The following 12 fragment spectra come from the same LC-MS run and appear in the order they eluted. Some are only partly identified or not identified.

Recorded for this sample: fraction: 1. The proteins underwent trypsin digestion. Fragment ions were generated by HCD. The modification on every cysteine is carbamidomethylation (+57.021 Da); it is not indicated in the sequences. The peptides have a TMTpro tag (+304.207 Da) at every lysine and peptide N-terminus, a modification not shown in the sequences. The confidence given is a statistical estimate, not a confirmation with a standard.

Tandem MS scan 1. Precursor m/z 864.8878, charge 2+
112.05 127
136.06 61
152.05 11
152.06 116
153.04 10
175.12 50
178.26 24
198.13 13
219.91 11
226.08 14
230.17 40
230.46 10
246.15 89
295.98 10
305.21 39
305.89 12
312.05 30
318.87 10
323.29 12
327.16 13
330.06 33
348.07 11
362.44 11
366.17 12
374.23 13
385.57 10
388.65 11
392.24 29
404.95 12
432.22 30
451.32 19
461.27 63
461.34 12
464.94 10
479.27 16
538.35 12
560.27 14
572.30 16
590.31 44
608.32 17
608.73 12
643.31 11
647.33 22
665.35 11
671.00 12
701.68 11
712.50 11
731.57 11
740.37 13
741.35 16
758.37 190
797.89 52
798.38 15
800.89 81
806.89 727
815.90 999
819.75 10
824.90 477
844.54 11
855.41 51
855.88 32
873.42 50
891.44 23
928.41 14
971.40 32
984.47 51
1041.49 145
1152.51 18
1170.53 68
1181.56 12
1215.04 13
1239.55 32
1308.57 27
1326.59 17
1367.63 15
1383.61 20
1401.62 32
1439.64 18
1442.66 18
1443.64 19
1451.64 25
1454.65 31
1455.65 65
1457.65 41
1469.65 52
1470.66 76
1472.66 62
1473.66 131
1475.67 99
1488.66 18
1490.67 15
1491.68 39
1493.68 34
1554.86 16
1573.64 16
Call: SS[Phospho]EGPEPTQGEAR
Estimated confidence: probable
PTMs: phosphorylation on S2 | Precursor mass error: -4.5 ppm | Explained intensity: 39% | Stretches of unproven order: P5-E6, P7-T8, G10-E11
Assigned peaks:
175.12: y1 +R
246.15: y2 +A
432.22: y4 +GE
560.27: y5 +Q
758.37: y7 +PT
984.47: y9 +PE
1041.49: y10 +G
1170.53: y11 +E
392.24: b1 +S
971.40: b6
643.31: y6-H2O
740.37: y7-H2O
741.35: y7-NH3
1152.51: y11-H2O
1239.55: y12-H3PO4
461.27: b2-H3PO4
590.31: b3-H3PO4
647.33: b4-H3PO4
873.42: b6-H3PO4
815.90: precursor-H3PO4(2+)
855.88: precursor-H2O(2+)
327.16: internal-PTQ
305.21: intact tag

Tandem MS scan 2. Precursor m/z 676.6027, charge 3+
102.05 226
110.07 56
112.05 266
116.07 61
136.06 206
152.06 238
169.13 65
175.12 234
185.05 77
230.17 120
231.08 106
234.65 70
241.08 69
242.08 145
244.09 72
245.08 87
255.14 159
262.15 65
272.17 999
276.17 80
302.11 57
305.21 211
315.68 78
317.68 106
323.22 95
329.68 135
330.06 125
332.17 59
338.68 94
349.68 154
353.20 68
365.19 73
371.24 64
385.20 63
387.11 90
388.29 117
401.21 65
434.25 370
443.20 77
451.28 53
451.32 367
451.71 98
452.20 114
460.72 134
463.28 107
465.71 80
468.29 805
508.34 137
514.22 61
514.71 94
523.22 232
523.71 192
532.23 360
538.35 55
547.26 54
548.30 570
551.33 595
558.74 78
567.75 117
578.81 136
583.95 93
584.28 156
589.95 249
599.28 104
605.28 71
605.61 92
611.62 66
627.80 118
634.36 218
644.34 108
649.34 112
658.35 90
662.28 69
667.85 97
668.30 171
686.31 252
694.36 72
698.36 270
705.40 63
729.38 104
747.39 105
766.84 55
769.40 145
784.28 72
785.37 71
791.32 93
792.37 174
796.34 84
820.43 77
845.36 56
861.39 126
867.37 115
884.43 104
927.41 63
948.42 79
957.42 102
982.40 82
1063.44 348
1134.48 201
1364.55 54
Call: ENEDS[Phospho]SDAM[Oxidation]T[Phospho]PVPR
Estimated confidence: possible
Alternative assignments: ENEDSS[Phospho]DAM[Oxidation]T[Phospho]PVPR (possible)
Assigned peaks (top candidate):
175.12: y1 +R
272.17: y2 +P
371.24: y3 +V
468.29: y4 +P
234.65: y4(2+)
796.34: y6 +M[Oxidation]T[Phospho]
867.37: y7 +A
982.40: y8 +D
434.25: b1 +E
548.30: b2 +N
792.37: b4 +ED
255.14: y2-NH3
551.33: y5-H3PO4
276.17: y5-H3PO4(2+)
698.36: y6-H3PO4
349.68: y6-H3PO4(2+)
769.40: y7-H3PO4
385.20: y7-H3PO4(2+)
884.43: y8-H3PO4
861.39: b5-H3PO4
948.42: b6-H3PO4
1063.44: b7-H3PO4
1134.48: b8-H3PO4
649.34: a3
244.09: internal-NE
245.08: internal-ED
102.05: imm. E
305.21: intact tag

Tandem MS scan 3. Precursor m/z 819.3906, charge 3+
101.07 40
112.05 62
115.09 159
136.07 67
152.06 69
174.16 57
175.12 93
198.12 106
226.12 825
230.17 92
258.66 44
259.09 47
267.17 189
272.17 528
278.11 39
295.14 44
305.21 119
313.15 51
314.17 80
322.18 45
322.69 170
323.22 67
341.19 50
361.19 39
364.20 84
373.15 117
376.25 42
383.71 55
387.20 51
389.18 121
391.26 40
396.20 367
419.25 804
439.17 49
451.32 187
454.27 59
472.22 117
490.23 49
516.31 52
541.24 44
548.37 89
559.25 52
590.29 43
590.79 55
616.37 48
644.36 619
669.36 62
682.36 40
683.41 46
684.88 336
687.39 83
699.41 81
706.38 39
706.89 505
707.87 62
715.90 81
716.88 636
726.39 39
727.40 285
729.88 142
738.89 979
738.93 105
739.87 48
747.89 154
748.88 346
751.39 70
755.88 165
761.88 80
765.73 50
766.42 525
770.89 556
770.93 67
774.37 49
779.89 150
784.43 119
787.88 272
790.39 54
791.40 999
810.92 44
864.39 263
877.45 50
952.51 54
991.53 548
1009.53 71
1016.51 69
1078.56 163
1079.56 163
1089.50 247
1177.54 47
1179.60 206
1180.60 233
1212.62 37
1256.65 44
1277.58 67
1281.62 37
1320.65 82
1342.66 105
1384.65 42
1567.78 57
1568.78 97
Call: NPQM[Oxidation]PQYTSPQPGSALS[Phospho]PR
Estimated confidence: confident
PTMs: oxidation on M4 and phosphorylation on S17 | Precursor mass error: -1.1 ppm | Explained intensity: 44% | Stretches of unproven order: P5-Q6, T8-S9, P10-Q11, P12-L16
Assigned peaks:
175.12: y1 +R
272.17: y2 +P
439.17: y3 +S[Phospho]
864.39: y8
1089.50: y10 +PQ
1277.58: y12 +TS
419.25: b1 +N
516.31: b2 +P
644.36: b3 +Q
791.40: b4 +M[Oxidation]
1016.51: b6 +PQ
341.19: y3-H3PO4
454.27: y4-H3PO4
669.36: y7-H3PO4
766.42: y8-H3PO4
383.71: y8-H3PO4(2+)
991.53: y10-H3PO4
1078.56: y11-H3PO4
1179.60: y12-H3PO4
1342.66: y13-H3PO4
1567.78: y15-H3PO4
727.40: b4-CH4SO
774.37: b4-NH3
952.51: b6-CH4SO
391.26: a1
616.37: a3
295.14: internal-SPQ-H2O
313.15: internal-SPQ
373.15: internal-PQM[Oxidation]
389.18: internal-PQY
490.23: internal-PQYT
101.07: imm. Q
136.07: imm. Y
305.21: intact tag
1079.56: y11-H3PO4 isotope
1180.60: y12-H3PO4 isotope
1568.78: y15-H3PO4 isotope

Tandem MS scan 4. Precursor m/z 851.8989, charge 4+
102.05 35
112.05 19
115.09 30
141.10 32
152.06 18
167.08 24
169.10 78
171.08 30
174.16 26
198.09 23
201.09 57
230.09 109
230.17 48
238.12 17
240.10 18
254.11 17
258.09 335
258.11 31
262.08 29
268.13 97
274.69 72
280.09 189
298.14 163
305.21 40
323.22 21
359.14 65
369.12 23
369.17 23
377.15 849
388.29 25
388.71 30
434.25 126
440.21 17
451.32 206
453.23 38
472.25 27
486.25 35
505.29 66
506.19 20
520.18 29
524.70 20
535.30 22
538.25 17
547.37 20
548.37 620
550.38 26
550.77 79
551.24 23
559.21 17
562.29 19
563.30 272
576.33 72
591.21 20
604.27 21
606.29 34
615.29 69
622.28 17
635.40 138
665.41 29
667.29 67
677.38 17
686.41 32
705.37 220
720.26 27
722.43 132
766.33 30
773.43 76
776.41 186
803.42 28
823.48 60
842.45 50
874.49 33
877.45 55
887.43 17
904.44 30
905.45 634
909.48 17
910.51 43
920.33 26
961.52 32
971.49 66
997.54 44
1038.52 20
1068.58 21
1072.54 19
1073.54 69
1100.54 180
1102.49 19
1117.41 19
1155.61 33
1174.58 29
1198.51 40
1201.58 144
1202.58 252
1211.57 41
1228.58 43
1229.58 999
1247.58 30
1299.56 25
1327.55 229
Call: unknown

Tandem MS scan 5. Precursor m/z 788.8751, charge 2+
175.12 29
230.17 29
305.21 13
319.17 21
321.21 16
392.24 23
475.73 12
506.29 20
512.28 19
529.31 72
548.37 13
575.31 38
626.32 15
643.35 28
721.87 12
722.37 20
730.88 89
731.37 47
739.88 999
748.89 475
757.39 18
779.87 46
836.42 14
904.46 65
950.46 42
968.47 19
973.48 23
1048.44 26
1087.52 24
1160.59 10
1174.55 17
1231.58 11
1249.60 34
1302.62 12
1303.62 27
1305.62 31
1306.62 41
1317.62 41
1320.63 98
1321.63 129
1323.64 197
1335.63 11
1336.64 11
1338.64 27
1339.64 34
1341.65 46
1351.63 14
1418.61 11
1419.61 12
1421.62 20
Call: SNS[Phospho]FNNPLGSR
Estimated confidence: confident
PTMs: phosphorylation on S3 | Precursor mass error: -0.7 ppm | Explained intensity: 50% | Stretches of unproven order: P7-L8, G9-S10
Assigned peaks:
175.12: y1 +R
319.17: y3 +GS
529.31: y5 +PL
643.35: y6 +N
757.39: y7 +N
904.46: y8 +F
392.24: b1 +S
506.29: b2 +N
1048.44: b6
512.28: y5-NH3
626.32: y6-NH3
973.48: y9-H3PO4
1087.52: y10-H3PO4
575.31: b3-H3PO4
722.37: b4-H3PO4
836.42: b5-H3PO4
950.46: b6-H3PO4
1160.59: b8-H3PO4
739.88: precursor-H3PO4(2+)
779.87: precursor-H2O(2+)
305.21: intact tag

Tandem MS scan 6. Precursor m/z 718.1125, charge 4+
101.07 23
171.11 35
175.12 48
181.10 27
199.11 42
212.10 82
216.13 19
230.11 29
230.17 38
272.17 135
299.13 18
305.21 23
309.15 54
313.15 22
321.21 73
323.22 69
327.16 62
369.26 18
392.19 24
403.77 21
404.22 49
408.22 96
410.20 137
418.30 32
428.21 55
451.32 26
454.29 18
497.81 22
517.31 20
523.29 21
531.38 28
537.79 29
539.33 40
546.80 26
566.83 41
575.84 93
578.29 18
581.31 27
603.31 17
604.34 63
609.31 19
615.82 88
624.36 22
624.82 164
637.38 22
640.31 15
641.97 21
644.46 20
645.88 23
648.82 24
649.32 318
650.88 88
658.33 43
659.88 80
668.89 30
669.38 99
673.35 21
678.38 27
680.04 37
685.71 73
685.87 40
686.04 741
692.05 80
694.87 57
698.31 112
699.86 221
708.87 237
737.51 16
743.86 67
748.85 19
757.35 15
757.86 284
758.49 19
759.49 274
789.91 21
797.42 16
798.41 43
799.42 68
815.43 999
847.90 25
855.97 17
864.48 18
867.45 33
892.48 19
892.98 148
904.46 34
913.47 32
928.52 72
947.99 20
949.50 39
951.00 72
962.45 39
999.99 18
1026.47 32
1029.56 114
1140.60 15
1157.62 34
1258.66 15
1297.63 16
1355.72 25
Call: KS[Phospho]TSS[Phospho]SPAPTQTLPNSITQR
Estimated confidence: possible
Alternative assignments: KS[Phospho]TSSS[Phospho]PAPTQTLPNSITQR (unlikely); KS[Phospho]TS[Phospho]SSPAPTQTLPNSITQR (unlikely)
Assigned peaks (top candidate):
175.12: y1 +R
404.22: y3 +TQ
517.31: y4 +I
604.34: y5 +S
815.43: y7 +PN
408.22: y7(2+)
928.52: y8 +L
1029.56: y9 +T
1157.62: y10 +Q
1258.66: y11 +T
1355.72: y12 +P
737.51: b1 +K
369.26: b1(2+)
546.80: b4(2+) +S[Phospho]TS
757.86: b8(2+)
797.42: y7-H2O
798.41: y7-NH3
1140.60: y10-NH3
403.77: b2-H3PO4(2+)
454.29: b3-H3PO4(2+)
497.81: b4-H3PO4(2+)
537.79: b4-H2O(2+)
581.31: b5-H3PO4(2+)
624.82: b6-H3PO4(2+)
673.35: b7-H3PO4(2+)
708.87: b8-H3PO4(2+)
748.85: b8-H2O(2+)
847.90: b10-H2O(2+)
962.45: b12-H2O(2+)
299.13: internal-PNS
309.15: internal-PTQ-H2O
327.16: internal-PTQ
428.21: internal-PTQT
101.07: imm. Q
305.21: intact tag

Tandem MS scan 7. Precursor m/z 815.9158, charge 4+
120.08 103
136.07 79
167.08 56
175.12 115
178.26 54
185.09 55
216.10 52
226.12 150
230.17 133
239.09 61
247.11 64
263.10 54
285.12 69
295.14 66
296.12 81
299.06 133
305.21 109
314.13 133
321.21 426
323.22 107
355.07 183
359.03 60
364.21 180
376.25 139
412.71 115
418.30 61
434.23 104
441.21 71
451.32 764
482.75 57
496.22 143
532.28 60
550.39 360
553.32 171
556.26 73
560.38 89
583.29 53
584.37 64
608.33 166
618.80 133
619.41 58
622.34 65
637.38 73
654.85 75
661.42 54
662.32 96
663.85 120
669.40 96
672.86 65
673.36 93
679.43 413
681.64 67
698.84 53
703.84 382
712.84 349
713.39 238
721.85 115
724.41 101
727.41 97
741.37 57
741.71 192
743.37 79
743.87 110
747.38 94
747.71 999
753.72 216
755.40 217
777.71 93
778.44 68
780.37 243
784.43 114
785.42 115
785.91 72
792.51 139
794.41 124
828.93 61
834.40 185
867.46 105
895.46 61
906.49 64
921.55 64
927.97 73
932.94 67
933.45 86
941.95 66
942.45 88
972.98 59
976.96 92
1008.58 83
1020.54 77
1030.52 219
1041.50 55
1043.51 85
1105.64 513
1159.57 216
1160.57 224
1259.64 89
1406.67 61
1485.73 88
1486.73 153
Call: VRPSTGNS[Phospho]ASTPQSQCLPSEIEVK
Estimated confidence: unlikely
Alternative assignments: VRPSTGNSAS[Phospho]TPQSQCLPSEIEVK (unlikely); VRPS[Phospho]TGNSASTPQSQCLPSEIEVK (unlikely); VRPSTGNSAST[Phospho]PQSQCLPSEIEVK (unlikely)
Assigned peaks (top candidate):
451.32: y1 +K
550.39: y2 +V
679.43: y3 +E
792.51: y4 +I
921.55: y5 +E
1008.58: y6 +S
1105.64: y7 +P
553.32: y7(2+)
560.38: b2 +VR
721.85: b11(2+)
834.40: b13(2+) +PQ
941.95: b15(2+) +SQ
661.42: y3-H2O
1030.52: y16-H2O(2+)
1159.57: y19-H3PO4(2+)
583.29: b8-H2O(2+)
618.80: b9-H2O(2+)
622.34: b10-H3PO4(2+)
662.32: b10-H2O(2+)
672.86: b11-H3PO4(2+)
712.84: b11-H2O(2+)
828.93: b14-H3PO4(2+)
932.94: b15-H2O(2+)
972.98: b16-H3PO4(2+)
296.12: internal-PSE-H2O
314.13: internal-PSE
441.21: internal-PQSQ
556.26: internal-PSEIE
305.21: intact tag
673.36: b11-H3PO4(2+) isotope
933.45: b15-H2O(2+) isotope
942.45: b15(2+) isotope

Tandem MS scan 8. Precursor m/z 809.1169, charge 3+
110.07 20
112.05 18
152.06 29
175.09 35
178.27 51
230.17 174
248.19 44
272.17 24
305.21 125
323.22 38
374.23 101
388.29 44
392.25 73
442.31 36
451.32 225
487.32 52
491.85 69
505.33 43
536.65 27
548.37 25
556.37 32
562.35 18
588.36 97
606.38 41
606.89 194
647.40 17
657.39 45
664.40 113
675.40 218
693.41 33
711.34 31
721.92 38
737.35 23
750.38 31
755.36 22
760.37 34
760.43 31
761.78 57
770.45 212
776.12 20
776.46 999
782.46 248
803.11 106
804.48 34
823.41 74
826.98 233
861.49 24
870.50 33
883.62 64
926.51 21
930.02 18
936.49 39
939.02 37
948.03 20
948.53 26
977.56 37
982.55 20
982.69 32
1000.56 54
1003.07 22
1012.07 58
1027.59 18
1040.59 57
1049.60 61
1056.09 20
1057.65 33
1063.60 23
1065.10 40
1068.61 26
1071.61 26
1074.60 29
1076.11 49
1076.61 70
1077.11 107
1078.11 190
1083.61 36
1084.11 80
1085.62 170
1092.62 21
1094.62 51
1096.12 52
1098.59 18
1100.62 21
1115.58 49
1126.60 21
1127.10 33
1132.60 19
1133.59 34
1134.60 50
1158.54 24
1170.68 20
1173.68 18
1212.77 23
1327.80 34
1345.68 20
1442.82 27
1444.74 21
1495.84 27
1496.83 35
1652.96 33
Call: SLTS[Phospho]PLDDTEVKK
Estimated confidence: confident
PTMs: phosphorylation on S4 | Precursor mass error: -1.9 ppm | Explained intensity: 49% | Stretches of unproven order: P5-L6
Assigned peaks:
451.32: y1 +K
883.62: y2 +K
442.31: y2(2+)
982.69: y3 +V
491.85: y3(2+)
556.37: y4(2+) +E
1212.77: y5 +T
606.89: y5(2+)
1327.80: y6 +D
664.40: y6(2+)
1442.82: y7 +D
721.92: y7(2+)
1652.96: y9 +PL
826.98: y9(2+)
392.25: b1 +S
505.33: b2 +L
606.38: b3 +T
861.49: y10-H3PO4(2+)
487.32: b2-H2O
588.36: b3-H2O
675.40: b4-H3PO4
755.36: b4-H2O
1000.56: b7-H3PO4
1115.58: b8-H3PO4
1345.68: b10-H3PO4
1444.74: b11-H3PO4
939.02: b12-H3PO4(2+)
776.46: precursor-H3PO4(3+)
803.11: precursor-H2O(3+)
305.21: intact tag

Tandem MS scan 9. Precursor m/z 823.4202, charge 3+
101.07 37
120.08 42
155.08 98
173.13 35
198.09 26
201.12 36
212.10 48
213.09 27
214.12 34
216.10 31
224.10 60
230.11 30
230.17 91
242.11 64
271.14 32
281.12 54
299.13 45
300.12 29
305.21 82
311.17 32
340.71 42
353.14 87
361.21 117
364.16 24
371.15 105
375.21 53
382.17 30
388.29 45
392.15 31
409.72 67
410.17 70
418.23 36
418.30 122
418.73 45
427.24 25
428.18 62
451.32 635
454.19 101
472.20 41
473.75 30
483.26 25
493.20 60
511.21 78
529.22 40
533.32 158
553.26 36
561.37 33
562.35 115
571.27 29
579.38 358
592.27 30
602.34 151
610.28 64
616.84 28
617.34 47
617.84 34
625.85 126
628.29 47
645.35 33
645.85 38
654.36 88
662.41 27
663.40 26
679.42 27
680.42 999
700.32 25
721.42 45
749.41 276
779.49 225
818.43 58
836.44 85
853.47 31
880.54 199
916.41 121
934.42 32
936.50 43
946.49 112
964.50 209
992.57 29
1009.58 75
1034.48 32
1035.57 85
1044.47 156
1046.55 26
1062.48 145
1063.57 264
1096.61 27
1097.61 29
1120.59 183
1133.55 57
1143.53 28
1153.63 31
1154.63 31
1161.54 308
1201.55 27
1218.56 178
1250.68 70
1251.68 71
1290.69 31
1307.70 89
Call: LDS[Phospho]FSQVGPGSETVTQK
Estimated confidence: confident
PTMs: phosphorylation on S3 | Precursor mass error: -4.3 ppm | Explained intensity: 77% | Stretches of unproven order: F4-S5
Assigned peaks:
451.32: y1 +K
579.38: y2 +Q
680.42: y3 +T
340.71: y3(2+)
779.49: y4 +V
880.54: y5 +T
1009.58: y6 +E
1096.61: y7 +S
1153.63: y8 +G
1250.68: y9 +P
625.85: y9(2+)
1307.70: y10 +G
654.36: y10(2+)
418.30: b1 +L
533.32: b2 +D
700.32: b3 +S[Phospho]
934.42: b5 +FS
1062.48: b6 +Q
1161.54: b7 +V
1218.56: b8 +G
561.37: y2-H2O
562.35: y2-NH3
662.41: y3-H2O
663.40: y3-NH3
616.84: y9-H2O(2+)
645.35: y10-H2O(2+)
602.34: b3-H3PO4
749.41: b4-H3PO4
836.44: b5-H3PO4
916.41: b5-H2O
964.50: b6-H3PO4
1044.47: b6-H2O
1063.57: b7-H3PO4
1143.53: b7-H2O
1120.59: b8-H3PO4
1201.55: b8-NH3
1034.48: a6
1133.55: a7
155.08: internal-GP
173.13: internal-TV-CO
198.09: internal-SQ-H2O
201.12: internal-TV
212.10: internal-GPG
216.10: internal-SQ
224.10: internal-PGS-H2O
230.11: internal-TQ
242.11: internal-PGS
299.13: internal-GPGS
311.17: internal-VGPG
371.15: internal-PGSE
472.20: internal-PGSET
571.27: internal-PGSETV
101.07: imm. Q
120.08: imm. F
305.21: intact tag
645.85: y10-H2O(2+) isotope
1097.61: y7 isotope
1154.63: y8 isotope
1251.68: y9 isotope

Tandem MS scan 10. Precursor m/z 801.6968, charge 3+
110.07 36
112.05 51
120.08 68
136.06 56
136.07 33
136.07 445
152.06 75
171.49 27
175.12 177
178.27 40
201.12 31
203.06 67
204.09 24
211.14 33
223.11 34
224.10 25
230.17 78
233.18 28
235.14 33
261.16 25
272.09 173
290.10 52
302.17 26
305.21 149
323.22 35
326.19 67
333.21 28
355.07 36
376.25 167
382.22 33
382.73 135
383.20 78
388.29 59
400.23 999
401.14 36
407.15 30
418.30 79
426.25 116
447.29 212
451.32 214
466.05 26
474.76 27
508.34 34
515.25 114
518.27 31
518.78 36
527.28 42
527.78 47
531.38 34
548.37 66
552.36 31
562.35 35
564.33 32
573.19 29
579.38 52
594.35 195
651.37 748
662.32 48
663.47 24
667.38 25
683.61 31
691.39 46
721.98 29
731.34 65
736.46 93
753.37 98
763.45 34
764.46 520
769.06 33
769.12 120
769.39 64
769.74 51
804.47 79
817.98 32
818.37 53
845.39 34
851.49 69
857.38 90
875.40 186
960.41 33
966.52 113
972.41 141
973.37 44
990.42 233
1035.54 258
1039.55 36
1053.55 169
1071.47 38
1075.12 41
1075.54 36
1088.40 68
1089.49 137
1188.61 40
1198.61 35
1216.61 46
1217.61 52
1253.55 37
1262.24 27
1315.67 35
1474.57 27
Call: AAFGISDSYVDGSS[Phospho]FDPQR
Estimated confidence: probable
Alternative assignments: AAFGISDSYVDGS[Phospho]SFDPQR (unlikely)
PTMs: phosphorylation on S14 | Precursor mass error: -2.8 ppm | Explained intensity: 65% | Stretches of unproven order: G12-S14, P17-Q18
Assigned peaks (top candidate):
175.12: y1 +R
400.23: y3 +PQ
515.25: y4 +D
662.32: y5 +F
973.37: y8 +GSS[Phospho]
1088.40: y9 +D
376.25: b1 +A
447.29: b2 +A
594.35: b3 +F
651.37: b4 +G
764.46: b5 +I
851.49: b6 +S
966.52: b7 +D
1053.55: b8 +S
1216.61: b9 +Y
1315.67: b10 +V
382.22: y3-H2O
383.20: y3-NH3
731.34: y6-H3PO4
818.37: y7-H3PO4
875.40: y8-H3PO4
990.42: y9-H3PO4
1089.49: y10-H3PO4
1035.54: b8-H2O
736.46: a5
1188.61: a9
201.12: internal-IS
203.06: internal-SD
272.09: internal-SDS-H2O
290.10: internal-SDS
120.08: imm. F
136.07: imm. Y
305.21: intact tag
1217.61: b9 isotope

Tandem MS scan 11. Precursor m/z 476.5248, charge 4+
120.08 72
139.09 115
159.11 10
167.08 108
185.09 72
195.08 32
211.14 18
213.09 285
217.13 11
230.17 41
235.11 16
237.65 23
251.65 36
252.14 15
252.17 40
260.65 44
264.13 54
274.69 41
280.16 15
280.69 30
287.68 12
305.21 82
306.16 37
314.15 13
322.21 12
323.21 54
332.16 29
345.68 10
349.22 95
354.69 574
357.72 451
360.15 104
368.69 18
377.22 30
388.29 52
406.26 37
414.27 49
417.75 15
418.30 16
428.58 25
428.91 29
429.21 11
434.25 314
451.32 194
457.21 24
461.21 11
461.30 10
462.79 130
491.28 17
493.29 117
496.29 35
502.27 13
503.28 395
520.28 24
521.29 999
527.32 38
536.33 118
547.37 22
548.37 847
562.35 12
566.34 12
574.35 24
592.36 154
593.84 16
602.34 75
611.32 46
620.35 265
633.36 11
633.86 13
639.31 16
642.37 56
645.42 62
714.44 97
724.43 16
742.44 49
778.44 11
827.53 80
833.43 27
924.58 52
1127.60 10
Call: ESVPDFPLS[Dehydrated]PPK
Estimated confidence: probable
PTMs: dehydration on S9 | Precursor mass error: -2.5 ppm | Explained intensity: 78% | Stretches of unproven order: none
Assigned peaks:
451.32: y1 +K
548.37: y2 +P
274.69: y2(2+)
645.42: y3 +P
323.21: y3(2+)
714.44: y4 +S[Dehydrated]
357.72: y4(2+)
827.53: y5 +L
414.27: y5(2+)
924.58: y6 +P
462.79: y6(2+)
536.33: y7(2+) +F
593.84: y8(2+) +D
642.37: y9(2+) +P
434.25: b1 +E
521.29: b2 +S
620.35: b3 +V
527.32: y7-H2O(2+)
633.36: y9-H2O(2+)
503.28: b2-H2O
602.34: b3-H2O
406.26: a1
493.29: a2
592.36: a3
139.09: internal-S[Dehydrated]P-CO
167.08: internal-S[Dehydrated]P
185.09: internal-PD-CO
211.14: internal-PL
213.09: internal-PD
264.13: internal-S[Dehydrated]PP
280.16: internal-PLS[Dehydrated]
360.15: internal-PDF
377.22: internal-PLS[Dehydrated]P
457.21: internal-PDFP
639.31: internal-PDFPLS[Dehydrated]
120.08: imm. F
305.21: intact tag
633.86: y9-H2O(2+) isotope

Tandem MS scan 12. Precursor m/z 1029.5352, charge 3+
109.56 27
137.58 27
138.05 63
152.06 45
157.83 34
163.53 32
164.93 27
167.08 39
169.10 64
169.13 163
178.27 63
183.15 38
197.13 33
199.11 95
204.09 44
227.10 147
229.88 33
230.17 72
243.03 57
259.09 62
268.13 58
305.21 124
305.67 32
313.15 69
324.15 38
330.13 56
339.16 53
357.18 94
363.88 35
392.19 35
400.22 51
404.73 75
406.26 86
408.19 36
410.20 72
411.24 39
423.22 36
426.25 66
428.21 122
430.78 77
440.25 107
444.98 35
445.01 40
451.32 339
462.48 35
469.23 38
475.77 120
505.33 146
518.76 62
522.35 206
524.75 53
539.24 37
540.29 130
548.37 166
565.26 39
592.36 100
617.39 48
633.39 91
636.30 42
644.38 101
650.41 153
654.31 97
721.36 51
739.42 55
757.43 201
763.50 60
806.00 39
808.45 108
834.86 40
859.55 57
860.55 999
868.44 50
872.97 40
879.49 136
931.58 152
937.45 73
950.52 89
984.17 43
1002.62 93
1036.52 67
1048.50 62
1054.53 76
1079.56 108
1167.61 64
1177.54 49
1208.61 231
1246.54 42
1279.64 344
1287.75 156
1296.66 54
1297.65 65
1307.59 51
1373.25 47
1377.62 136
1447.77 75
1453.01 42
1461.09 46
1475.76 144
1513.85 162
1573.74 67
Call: TVSFS[Phospho]AAEEAPVPEPSTAAPLQAK
Estimated confidence: confident
PTMs: phosphorylation on S5 | Precursor mass error: -1.0 ppm | Explained intensity: 63% | Stretches of unproven order: S5-A7, E9-A10, P11-V12, P13-E14, P15-T17
Assigned peaks:
451.32: y1 +K
522.35: y2 +A
650.41: y3 +Q
763.50: y4 +L
860.55: y5 +P
430.78: y5(2+)
931.58: y6 +A
1002.62: y7 +A
1287.75: y10 +PST
644.38: y10(2+)
1513.85: y12 +PE
757.43: y12(2+)
406.26: b1 +T
505.33: b2 +V
592.36: b3 +S
739.42: b4 +F
1048.50: b7 +S[Phospho]AA
1177.54: b8 +E
1377.62: b10 +EA
1573.74: b12 +PV
633.39: y3-NH3
808.45: b5-H3PO4
879.49: b6-H3PO4
950.52: b7-H3PO4
1079.56: b8-H3PO4
1208.61: b9-H3PO4
1279.64: b10-H3PO4
1475.76: b12-H3PO4
169.10: internal-AP
169.13: internal-PV-CO
197.13: internal-PV
199.11: internal-PE-CO
227.10: internal-PE
259.09: internal-EE
324.15: internal-PEP
330.13: internal-AEE
357.18: internal-PSTA
423.22: internal-PVPE
428.21: internal-PSTAA
305.21: intact tag